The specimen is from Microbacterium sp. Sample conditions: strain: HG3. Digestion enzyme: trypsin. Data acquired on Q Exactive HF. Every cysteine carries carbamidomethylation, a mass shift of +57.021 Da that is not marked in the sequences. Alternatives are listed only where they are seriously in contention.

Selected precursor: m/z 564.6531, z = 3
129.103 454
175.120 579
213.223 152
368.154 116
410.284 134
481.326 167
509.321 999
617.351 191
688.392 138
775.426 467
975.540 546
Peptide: RIPAAHASLSAGAWKR
Confidence: 0.90
Mods: none
Calculated monoisotopic mass: 1690.9380 Da
Mass error: -0.3 ppm
Measured neutral mass: 1690.937 Da
Fragment annotation: 509.321 b(5), 175.120 y(1), 975.540 y(9), 775.426 y(7), 617.351 y(5), 481.326 a(5), 688.392 y(6)